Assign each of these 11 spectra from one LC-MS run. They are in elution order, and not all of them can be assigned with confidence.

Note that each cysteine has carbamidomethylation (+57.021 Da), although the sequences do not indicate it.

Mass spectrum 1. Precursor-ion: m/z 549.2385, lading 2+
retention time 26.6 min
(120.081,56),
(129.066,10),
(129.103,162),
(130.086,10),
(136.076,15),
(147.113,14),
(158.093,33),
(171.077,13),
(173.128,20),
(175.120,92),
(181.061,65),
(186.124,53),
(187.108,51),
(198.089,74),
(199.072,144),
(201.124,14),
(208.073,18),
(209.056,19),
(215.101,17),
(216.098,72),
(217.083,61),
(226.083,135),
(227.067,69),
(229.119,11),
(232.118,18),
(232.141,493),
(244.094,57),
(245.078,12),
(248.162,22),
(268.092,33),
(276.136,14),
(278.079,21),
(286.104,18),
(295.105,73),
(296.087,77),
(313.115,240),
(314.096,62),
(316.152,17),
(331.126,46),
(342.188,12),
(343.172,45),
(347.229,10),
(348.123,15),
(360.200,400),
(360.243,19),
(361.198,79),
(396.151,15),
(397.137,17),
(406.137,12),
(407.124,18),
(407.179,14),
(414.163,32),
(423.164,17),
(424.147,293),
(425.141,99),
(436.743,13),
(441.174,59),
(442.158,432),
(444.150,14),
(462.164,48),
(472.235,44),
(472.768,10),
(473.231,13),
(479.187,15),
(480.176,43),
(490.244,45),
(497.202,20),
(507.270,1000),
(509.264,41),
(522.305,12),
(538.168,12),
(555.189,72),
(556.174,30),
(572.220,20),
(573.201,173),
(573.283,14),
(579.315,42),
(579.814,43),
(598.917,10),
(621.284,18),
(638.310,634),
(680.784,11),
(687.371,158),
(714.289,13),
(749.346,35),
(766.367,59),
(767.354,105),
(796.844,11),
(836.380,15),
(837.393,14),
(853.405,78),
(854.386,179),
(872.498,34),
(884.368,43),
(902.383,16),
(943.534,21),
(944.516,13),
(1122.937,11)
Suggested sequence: ENSQ(deam)MFQGR
Chance of being right: 99%
Theoretical neutral mass: 1096.4608 Da; Cleavages seen: 7 of 8; Precursor neutral mass: 1096.462 Da
Identified fragments: y1 = 175.120, y2 = 232.141, y3 = 360.200, y4 = 507.270, y5 = 638.310, y6 = 767.354, y7 = 854.386, b2 = 244.094, b3 = 331.126, y1-17 = 158.093, y3-18 = 342.188, y3-17 = 343.172, y4-17 = 490.244, y5-17 = 621.284, y7-18 = 836.380, b2-18 = 226.083, b2-17 = 227.067, b3-18 = 313.115, b4-18 = 442.158, b5-18 = 573.201, a2 = 216.098, internal-SQ(deam)-18 = 199.072, internal-SQ(deam) = 217.083, internal-FQ = 276.136, internal-SQ(deam)M = 348.123, internal-MFQ = 407.179, internal-NSQ(deam)M = 462.164, imm F = 120.081

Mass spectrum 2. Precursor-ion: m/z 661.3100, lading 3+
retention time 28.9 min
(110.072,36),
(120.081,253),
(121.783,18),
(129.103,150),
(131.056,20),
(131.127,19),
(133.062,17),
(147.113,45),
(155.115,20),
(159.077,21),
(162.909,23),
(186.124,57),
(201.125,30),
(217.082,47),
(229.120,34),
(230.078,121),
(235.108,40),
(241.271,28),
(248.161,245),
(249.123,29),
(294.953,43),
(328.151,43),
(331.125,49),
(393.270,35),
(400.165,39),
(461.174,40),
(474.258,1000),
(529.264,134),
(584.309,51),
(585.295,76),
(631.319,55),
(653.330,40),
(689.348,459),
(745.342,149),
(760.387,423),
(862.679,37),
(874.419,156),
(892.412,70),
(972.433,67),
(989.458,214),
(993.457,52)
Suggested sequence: GKDLDTDFTN(deam)NASQPETK
Chance of being right: 45%
Alternatives: GKDLDTDFTNN(deam)ASQPETK, probability 35%; GKDLDTDFTNNASQPETK at M+1, probability 5%
Precursor neutral mass: 1980.908 Da
Identified fragments (first sequence): y1 = 147.113, y2 = 248.161, y4 = 474.258, y6 = 689.348, y7 = 760.387, y9 = 989.458, b2 = 186.124, b5 = 529.264, b7 = 745.342, b8 = 892.412, b9 = 993.457, y1-18 = 129.103, y4-17^2 = 229.120, y5-18 = 584.309, y5-17 = 585.295, y9-17 = 972.433, internal-AS = 159.077, internal-DT = 217.082, internal-N(deam)N = 230.078, internal-FT = 249.123, internal-PET = 328.151, internal-TN(deam)N = 331.125, imm F = 120.081

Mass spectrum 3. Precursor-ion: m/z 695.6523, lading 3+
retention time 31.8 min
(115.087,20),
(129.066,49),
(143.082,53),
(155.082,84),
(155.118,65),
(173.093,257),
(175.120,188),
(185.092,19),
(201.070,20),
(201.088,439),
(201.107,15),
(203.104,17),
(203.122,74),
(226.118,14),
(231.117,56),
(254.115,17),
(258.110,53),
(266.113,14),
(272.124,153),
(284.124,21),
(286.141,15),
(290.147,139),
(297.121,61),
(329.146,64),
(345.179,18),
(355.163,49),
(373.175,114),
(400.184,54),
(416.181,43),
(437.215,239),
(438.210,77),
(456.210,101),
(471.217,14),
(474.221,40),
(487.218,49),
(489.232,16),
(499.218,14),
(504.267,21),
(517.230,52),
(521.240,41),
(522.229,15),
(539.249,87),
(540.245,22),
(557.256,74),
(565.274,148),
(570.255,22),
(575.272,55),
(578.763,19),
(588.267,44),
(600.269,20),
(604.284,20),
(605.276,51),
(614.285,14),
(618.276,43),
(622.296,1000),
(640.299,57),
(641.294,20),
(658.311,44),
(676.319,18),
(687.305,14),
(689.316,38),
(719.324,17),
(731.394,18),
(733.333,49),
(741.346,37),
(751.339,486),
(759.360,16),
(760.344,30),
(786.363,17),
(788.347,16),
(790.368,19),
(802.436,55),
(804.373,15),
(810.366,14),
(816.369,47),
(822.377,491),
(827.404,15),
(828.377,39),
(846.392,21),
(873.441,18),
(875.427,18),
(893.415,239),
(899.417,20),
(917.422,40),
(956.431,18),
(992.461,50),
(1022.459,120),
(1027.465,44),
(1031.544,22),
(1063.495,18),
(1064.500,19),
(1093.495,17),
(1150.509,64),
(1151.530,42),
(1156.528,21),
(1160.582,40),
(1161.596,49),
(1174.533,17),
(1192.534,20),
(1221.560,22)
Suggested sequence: AEATTTTTSAGAEAAEGQFDR
Chance of being right: 99%
Theoretical neutral mass: 2083.9294 Da; Cleavages seen: 18 of 20; Precursor neutral mass: 2083.935 Da
Identified fragments: y1 = 175.120, y2 = 290.147, y3 = 437.215, y4 = 565.274, y5 = 622.296, y6 = 751.339, y7 = 822.377, y8 = 893.415, y9 = 1022.459, y10 = 1093.495, y11 = 1150.509, y12 = 1221.560, b2 = 201.088, b3 = 272.124, b4 = 373.175, b5 = 474.221, b6 = 575.272, b7 = 676.319, b11 = 992.461, b12 = 1063.495, b13 = 1192.534, y5-18 = 604.284, y5-17 = 605.276, y6-18 = 733.333, y7-18 = 804.373, y8-18^2 = 438.210, b3-18 = 254.115, b4-18 = 355.163, b5-18 = 456.210, b6-18 = 557.256, b7-18 = 658.311, b8-18 = 759.360, b9-18 = 846.392, b10-18 = 917.422, b13-18 = 1174.533, a2 = 173.093, a4 = 345.179, internal-AA-28 = 115.087, internal-AG = 129.066, internal-AA = 143.082, internal-TT-18 = 185.092, internal-TT = 203.104, internal-GAE = 258.110, internal-AGAE = 329.146, b12 iso1 = 1064.500

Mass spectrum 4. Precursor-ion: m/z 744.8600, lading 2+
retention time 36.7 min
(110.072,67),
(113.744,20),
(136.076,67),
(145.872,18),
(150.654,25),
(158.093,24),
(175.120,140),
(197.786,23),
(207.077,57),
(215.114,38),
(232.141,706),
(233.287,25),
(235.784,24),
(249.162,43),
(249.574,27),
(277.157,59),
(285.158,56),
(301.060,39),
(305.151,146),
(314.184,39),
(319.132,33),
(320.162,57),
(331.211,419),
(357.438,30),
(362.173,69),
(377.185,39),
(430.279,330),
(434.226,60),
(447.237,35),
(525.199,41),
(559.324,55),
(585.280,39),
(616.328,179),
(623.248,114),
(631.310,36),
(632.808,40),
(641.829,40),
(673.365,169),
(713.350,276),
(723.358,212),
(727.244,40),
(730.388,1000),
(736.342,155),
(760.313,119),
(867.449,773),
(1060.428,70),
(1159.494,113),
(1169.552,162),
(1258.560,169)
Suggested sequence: (carb)-YIGNMHGNEVVGR
Chance of being right: 99%
Theoretical neutral mass: 1487.6939 Da; Cleavages seen: 11 of 12; Precursor neutral mass: 1487.705 Da
Identified fragments: y1 = 175.120, y2 = 232.141, y3 = 331.211, y4 = 430.279, y5 = 559.324, y6 = 673.365, y7 = 730.388, y8 = 867.449, y8^2 = 434.226, y11 = 1169.552, y11^2 = 585.280, y12^2 = 641.829, b1 = 207.077, b2 = 320.162, b3 = 377.185, y1-17 = 158.093, y2-17 = 215.114, y3-17 = 314.184, prec-17^2 = 736.342, internal-IGN = 285.158, imm H = 110.072, imm Y = 136.076

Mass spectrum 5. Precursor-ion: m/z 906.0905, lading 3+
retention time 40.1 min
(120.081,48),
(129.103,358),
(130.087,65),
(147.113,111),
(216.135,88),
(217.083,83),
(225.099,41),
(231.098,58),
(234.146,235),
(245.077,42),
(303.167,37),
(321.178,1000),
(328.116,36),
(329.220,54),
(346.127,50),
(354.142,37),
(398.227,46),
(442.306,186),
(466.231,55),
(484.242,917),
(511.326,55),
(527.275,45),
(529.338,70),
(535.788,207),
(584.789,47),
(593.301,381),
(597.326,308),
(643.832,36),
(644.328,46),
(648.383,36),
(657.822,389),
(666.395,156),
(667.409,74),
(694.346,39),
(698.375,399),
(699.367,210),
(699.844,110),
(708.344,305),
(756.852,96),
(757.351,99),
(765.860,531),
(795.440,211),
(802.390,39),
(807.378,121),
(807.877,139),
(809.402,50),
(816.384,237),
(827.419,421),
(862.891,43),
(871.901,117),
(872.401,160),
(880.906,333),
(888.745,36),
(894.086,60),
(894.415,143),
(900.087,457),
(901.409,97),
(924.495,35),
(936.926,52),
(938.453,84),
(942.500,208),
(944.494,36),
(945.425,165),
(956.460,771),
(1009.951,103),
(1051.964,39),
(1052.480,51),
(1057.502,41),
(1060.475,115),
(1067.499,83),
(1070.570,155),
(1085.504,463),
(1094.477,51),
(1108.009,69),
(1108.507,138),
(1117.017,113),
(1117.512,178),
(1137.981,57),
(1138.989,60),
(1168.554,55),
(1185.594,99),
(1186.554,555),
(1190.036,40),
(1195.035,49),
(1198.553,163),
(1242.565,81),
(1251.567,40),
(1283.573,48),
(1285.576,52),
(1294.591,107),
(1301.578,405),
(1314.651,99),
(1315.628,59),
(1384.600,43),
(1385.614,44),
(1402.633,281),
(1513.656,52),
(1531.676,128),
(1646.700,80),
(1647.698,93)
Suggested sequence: KSLLSHEFQDETDTEEETLYSSK
Chance of being right: 99%
Theoretical neutral mass: 2715.2399 Da; Cleavages seen: 22 of 22; Precursor neutral mass: 2715.250 Da
Identified fragments: y1 = 147.113, y2 = 234.146, y3 = 321.178, y4 = 484.242, y5 = 597.326, y6 = 698.375, y7 = 827.419, y8 = 956.460, y9 = 1085.504, y10 = 1186.554, y11 = 1301.578, y12 = 1402.633, y13 = 1531.676, y14 = 1646.700, y18^2 = 1094.477, y19^2 = 1137.981, y22^2 = 1294.591, b2 = 216.135, b3 = 329.220, b4 = 442.306, b5 = 529.338, b6 = 666.395, b7 = 795.440, b7^2 = 398.227, b8 = 942.500, b9 = 1070.570, b9^2 = 535.788, b10 = 1185.594, b10^2 = 593.301, b11 = 1314.651, b11^2 = 657.822, b12^2 = 708.344, b13^2 = 765.860, b14^2 = 816.384, b15^2 = 880.906, b16^2 = 945.425, b17^2 = 1009.951, b18^2 = 1060.475, b19^2 = 1117.017, b20^2 = 1198.553, b22^2 = 1285.576, y1-18 = 129.103, y1-17 = 130.087, y3-18 = 303.167, y4-18 = 466.231, y7-18 = 809.402, y8-18 = 938.453, y9-18 = 1067.499, y11-18 = 1283.573, y12-17 = 1385.614, y21-17^2 = 1242.565, b5-18 = 511.326, b6-18 = 648.383, b8-18 = 924.495, b9-17^2 = 527.275, b10-17^2 = 584.789, b13-18^2 = 756.852, b13-17^2 = 757.351, b14-18^2 = 807.378, b14-17^2 = 807.877, b15-18^2 = 871.901, b15-17^2 = 872.401, b18-17^2 = 1051.964, b19-18^2 = 1108.009, b19-17^2 = 1108.507, b20-17^2 = 1190.036, prec-18^3 = 900.087, internal-TD = 217.083, internal-SH = 225.099, internal-ET = 231.098, internal-DE = 245.077, internal-DET-18 = 328.116, internal-DET = 346.127, internal-SHE = 354.142, imm F = 120.081, b19^2 iso1 = 1117.512, y14 iso1 = 1647.698

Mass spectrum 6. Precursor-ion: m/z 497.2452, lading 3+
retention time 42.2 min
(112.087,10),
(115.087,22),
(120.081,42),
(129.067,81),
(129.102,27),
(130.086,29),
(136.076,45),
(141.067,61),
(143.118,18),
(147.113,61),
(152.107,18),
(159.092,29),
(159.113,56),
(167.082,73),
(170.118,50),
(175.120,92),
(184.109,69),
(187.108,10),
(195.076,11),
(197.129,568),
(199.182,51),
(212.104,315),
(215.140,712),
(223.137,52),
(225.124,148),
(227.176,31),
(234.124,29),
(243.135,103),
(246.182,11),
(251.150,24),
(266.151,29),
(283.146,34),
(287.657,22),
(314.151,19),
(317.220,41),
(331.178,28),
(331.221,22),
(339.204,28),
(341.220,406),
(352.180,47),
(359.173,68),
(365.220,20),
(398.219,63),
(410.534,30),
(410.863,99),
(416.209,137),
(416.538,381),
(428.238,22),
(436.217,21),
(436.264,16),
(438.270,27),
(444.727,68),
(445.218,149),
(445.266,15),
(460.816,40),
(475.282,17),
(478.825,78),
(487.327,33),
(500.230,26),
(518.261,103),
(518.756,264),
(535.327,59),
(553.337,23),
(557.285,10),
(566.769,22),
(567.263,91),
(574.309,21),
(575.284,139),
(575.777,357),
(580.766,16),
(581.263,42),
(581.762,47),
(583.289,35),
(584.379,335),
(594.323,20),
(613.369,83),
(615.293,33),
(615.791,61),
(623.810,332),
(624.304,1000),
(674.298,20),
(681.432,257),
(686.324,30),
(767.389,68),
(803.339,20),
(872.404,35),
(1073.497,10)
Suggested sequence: ELPNFWEQ(deam)NRR
Chance of being right: 98%
Theoretical neutral mass: 1488.7110 Da; Cleavages seen: 9 of 10; Precursor neutral mass: 1488.714 Da
Identified fragments: y1 = 175.120, y2 = 331.221, y3 = 445.266, y3^2 = 223.137, y4 = 574.309, y4^2 = 287.657, y5^2 = 352.180, y6^2 = 445.218, y7^2 = 518.756, y8^2 = 575.777, y9^2 = 624.304, y9^3 = 416.538, b2 = 243.135, y3-17 = 428.238, y4-17 = 557.285, y5-17 = 686.324, y6-17 = 872.404, y8-18^2 = 566.769, y8-17^2 = 567.263, y9-18^2 = 615.293, y9-17^2 = 615.791, b2-18 = 225.124, b5-18 = 583.289, a2 = 215.140, internal-PN-28 = 184.109, internal-PN = 212.104, internal-PNF = 359.173, internal-PNFWE = 674.298, internal-PNFWEQ(deam) = 803.339, imm R-17 = 112.087, imm F = 120.081, imm W = 159.092

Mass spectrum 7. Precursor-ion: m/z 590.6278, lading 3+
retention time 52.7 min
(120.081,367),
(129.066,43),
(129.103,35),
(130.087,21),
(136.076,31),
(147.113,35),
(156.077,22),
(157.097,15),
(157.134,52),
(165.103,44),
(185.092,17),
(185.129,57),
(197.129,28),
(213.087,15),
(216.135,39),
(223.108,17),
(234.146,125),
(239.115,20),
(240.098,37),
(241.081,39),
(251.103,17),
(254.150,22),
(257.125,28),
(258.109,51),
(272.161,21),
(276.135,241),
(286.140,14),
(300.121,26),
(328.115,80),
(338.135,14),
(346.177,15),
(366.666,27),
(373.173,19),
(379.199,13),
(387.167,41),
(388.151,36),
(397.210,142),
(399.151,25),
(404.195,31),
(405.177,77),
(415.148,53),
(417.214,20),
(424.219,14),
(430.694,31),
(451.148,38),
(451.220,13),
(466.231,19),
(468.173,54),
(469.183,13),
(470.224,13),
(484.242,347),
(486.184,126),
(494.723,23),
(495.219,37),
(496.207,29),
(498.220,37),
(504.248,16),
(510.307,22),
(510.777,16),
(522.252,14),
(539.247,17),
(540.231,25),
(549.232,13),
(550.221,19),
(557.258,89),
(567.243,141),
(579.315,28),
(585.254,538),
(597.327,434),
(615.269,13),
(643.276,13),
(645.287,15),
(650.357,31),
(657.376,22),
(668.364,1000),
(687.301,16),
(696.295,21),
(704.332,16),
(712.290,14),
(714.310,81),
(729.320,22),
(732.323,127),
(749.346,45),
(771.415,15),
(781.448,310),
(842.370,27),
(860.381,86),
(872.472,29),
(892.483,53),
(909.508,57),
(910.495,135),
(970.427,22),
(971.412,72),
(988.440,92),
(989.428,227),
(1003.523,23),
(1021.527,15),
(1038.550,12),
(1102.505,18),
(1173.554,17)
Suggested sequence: SPDDAVFQQ(deam)IALSYSK
Chance of being right: 98%
Theoretical neutral mass: 1768.8519 Da; Cleavages seen: 14 of 15; Precursor neutral mass: 1768.862 Da
Identified fragments: y1 = 147.113, y2 = 234.146, y3 = 397.210, y4 = 484.242, y5 = 597.327, y6 = 668.364, y7 = 781.448, y8 = 910.495, y9 = 1038.550, b2 = 185.092, b3 = 300.121, b4 = 415.148, b5 = 486.184, b6 = 585.254, b7 = 732.323, b8 = 860.381, b9 = 989.428, b10 = 1102.505, b11 = 1173.554, y1-18 = 129.103, y1-17 = 130.087, y2-18 = 216.135, y3-18 = 379.199, y4-18 = 466.231, y5-18 = 579.315, y6-18 = 650.357, y8-18 = 892.483, y9-17 = 1021.527, y9-18^2 = 510.777, b5-18 = 468.173, b6-18 = 567.243, b7-18 = 714.310, b8-18 = 842.370, b9-18 = 971.412, a2 = 157.097, a6 = 557.258, a7 = 704.332, internal-IA-28 = 157.134, internal-IA = 185.129, internal-PD = 213.087, internal-SY-28 = 223.108, internal-SY = 251.103, internal-ALS-18 = 254.150, internal-QQ(deam) = 258.109, internal-ALS = 272.161, internal-FQ = 276.135, internal-DAV = 286.140, internal-PDD = 328.115, internal-SYS = 338.135, internal-PDDA = 399.151, internal-FQQ(deam) = 405.177, internal-LSYS = 451.220, internal-PDDAV = 498.220, internal-VFQQ(deam) = 504.248, internal-PDDAVF = 645.287, imm F = 120.081, imm Y = 136.076

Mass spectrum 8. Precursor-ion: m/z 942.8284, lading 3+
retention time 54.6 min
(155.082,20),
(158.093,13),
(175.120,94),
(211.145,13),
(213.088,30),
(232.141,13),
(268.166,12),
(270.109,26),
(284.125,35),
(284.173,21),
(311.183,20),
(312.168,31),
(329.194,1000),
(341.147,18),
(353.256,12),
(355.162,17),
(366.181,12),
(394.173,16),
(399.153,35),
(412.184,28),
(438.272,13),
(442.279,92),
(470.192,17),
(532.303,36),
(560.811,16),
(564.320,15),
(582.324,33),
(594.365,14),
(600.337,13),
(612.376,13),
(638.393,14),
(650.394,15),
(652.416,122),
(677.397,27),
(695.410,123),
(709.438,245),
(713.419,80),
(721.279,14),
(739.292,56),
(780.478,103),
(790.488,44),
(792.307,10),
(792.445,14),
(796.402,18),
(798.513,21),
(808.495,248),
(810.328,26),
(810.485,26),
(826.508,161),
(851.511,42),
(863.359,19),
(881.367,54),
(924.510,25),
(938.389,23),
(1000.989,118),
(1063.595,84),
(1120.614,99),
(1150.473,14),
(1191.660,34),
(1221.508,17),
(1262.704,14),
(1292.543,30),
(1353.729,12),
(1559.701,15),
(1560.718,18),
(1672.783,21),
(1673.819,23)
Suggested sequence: LTAGLGSLIPEGDAGPDAAGPDAAGPLLPGR
Chance of being right: 99%
Theoretical neutral mass: 2825.4559 Da; Cleavages seen: 14 of 30; Precursor neutral mass: 2825.463 Da
Identified fragments: y1 = 175.120, y2 = 232.141, y3 = 329.194, y4 = 442.279, y6 = 652.416, y7 = 709.438, y8 = 780.478, y9 = 851.511, y11 = 1063.595, y11^2 = 532.303, y12 = 1120.614, y12^2 = 560.811, y13 = 1191.660, y22^2 = 1000.989, b7 = 600.337, b8 = 713.419, b9 = 826.508, y1-17 = 158.093, y3-18 = 311.183, y3-17 = 312.168, b3-18 = 268.166, b5-18 = 438.272, b7-18 = 582.324, b8-18 = 695.410, b9-18 = 808.495, a9 = 798.513, internal-GP = 155.082, internal-IP = 211.145, internal-PD = 213.088, internal-GPD = 270.109, internal-PEG = 284.125, internal-DAGP = 341.147, internal-PDAA = 355.162, internal-PEGD = 399.153, internal-PDAAG = 412.184, internal-PEGDA = 470.192

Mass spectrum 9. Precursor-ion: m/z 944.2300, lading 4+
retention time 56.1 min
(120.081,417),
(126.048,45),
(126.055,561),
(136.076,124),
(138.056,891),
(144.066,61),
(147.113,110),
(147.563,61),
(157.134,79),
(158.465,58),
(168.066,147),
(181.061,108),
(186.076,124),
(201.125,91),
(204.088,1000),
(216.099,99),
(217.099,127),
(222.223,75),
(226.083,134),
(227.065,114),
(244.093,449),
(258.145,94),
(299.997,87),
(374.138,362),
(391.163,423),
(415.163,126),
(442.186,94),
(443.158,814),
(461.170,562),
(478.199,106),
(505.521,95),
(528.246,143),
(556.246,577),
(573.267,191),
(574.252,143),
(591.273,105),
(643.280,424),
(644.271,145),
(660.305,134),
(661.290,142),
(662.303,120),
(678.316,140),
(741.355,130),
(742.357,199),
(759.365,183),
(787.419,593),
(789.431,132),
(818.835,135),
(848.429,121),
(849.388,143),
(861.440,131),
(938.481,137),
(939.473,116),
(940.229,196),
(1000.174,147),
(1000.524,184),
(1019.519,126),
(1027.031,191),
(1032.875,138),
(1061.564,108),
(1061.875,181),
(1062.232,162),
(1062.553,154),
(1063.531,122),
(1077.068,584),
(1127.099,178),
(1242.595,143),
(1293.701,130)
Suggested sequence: QDFSLSVALDGGSMLVTYPYDKPVQTVEN(deam)KETLK
Chance of being right: 45%
Alternatives: QDFSLSVALDGGSMLVTYPYDKPVQ(deam)TVENKETLK, probability 30%; QDFSLSVALDGGSMLVTYPYDKPVQTVENKETLK at M+1, probability 15%
Precursor neutral mass: 3772.891 Da
Identified fragments (first sequence): y1 = 147.113, y9 = 1062.553, y17^2 = 1027.031, y19^2 = 1127.099, y20^3 = 789.431, y25^3 = 938.481, y28^3 = 1032.875, y29^3 = 1061.875, b2 = 244.093, b3 = 391.163, b4 = 478.199, b5 = 591.273, b6 = 678.316, b8 = 848.429, b2-18 = 226.083, b2-17 = 227.065, b3-17 = 374.138, b4-17 = 461.170, b5-18 = 573.267, b5-17 = 574.252, b6-18 = 660.305, b6-17 = 661.290, b7-18 = 759.365, a2 = 216.099, internal-SVA = 258.145, imm F = 120.081, imm Y = 136.076

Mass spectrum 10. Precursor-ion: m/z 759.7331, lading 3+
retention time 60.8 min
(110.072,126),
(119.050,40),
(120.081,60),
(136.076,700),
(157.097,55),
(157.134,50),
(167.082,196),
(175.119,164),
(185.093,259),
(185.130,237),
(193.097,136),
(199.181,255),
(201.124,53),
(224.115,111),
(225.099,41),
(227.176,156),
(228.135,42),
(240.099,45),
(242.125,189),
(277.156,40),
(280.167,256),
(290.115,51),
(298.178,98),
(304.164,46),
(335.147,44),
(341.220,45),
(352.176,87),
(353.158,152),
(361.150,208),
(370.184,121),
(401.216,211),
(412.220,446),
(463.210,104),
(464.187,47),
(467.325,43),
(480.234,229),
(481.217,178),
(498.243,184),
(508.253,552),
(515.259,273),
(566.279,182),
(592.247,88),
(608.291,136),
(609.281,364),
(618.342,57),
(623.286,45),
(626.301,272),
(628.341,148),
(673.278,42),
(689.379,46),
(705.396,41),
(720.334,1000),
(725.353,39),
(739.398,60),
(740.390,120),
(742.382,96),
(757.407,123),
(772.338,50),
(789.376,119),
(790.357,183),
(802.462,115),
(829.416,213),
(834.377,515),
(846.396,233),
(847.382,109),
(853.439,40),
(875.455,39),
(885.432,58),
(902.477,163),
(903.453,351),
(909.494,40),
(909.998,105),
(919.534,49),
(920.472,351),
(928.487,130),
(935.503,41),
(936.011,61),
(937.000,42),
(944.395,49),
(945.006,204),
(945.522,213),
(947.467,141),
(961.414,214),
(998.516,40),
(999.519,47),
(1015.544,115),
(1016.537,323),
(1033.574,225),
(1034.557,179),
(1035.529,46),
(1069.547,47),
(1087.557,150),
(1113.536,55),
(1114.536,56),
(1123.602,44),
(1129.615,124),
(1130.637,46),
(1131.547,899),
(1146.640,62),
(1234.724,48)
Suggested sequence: LLNTTDVYLLPSLNPDGFER
Chance of being right: 99%
Theoretical neutral mass: 2276.1689 Da; Cleavages seen: 13 of 19; Precursor neutral mass: 2276.177 Da
Identified fragments: y1 = 175.119, y2 = 304.164, y4 = 508.253, y5 = 623.286, y6 = 720.334, y7 = 834.377, y8 = 947.467, y10 = 1131.547, y10^2 = 566.279, b2 = 227.176, b3 = 341.220, b7 = 757.407, b8 = 920.472, b9 = 1033.574, b10 = 1146.640, y10-18 = 1113.536, y10-17 = 1114.536, b7-18 = 739.398, b7-17 = 740.390, b8-18 = 902.477, b8-17 = 903.453, b9-18 = 1015.544, b9-17 = 1016.537, b10-17 = 1129.615, a2 = 199.181, internal-PS-28 = 157.097, internal-PS-18 = 167.082, internal-PS = 185.093, internal-SL = 201.124, internal-LN = 228.135, internal-YL = 277.156, internal-LPS-18 = 280.167, internal-LPS = 298.178, internal-PSLN = 412.220, imm F = 120.081, imm Y = 136.076

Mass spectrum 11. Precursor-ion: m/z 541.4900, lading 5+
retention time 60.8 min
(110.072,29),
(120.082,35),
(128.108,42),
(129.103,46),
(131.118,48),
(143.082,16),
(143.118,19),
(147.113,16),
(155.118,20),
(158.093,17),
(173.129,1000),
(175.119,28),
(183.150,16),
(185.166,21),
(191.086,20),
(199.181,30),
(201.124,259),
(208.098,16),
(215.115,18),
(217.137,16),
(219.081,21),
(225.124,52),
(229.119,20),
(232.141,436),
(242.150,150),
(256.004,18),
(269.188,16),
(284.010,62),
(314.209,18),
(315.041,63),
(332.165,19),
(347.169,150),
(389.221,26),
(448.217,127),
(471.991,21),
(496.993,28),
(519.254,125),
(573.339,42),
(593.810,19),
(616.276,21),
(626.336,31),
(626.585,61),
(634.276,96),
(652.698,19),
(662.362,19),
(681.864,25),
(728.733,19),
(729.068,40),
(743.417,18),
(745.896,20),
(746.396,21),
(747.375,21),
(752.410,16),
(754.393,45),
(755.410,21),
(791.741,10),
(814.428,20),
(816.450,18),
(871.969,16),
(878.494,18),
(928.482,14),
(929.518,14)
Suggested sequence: SLIQFMKQVHQGVRGFVLDATDGR at M+1
Chance of being right: 55%
Alternatives: SLIQFMKQ(deam)VHQGVRGFVLDATDGR, probability 25%; SLIQ(deam)FMKQVHQGVRGFVLDATDGR, probability 5%; anything else, probability 15%
Precursor neutral mass: 2702.414 Da (M+1 peak)
Identified fragments (first sequence): y1 = 175.119, y2 = 232.141, y3 = 347.169, y4 = 448.217, y5 = 519.254, y6 = 634.276, y13^2 = 681.864, y14^2 = 745.896, y15^2 = 814.428, y20^3 = 754.393, b2 = 201.124, b3 = 314.209, b17^3 = 652.698, b19^3 = 728.733, b20^3 = 752.410, y1-17 = 158.093, y2-17 = 215.115, y6-18 = 616.276, a2 = 173.129, internal-LD = 229.119, internal-IQ = 242.150, internal-IQF = 389.221, imm H = 110.072, imm F = 120.082, b19^3 iso1 = 729.068, y14^2 iso1 = 746.396

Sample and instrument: Species of origin: Homo sapiens. Proteins were subjected to digestion with trypsin. Tandem mass spectra were obtained by HCD.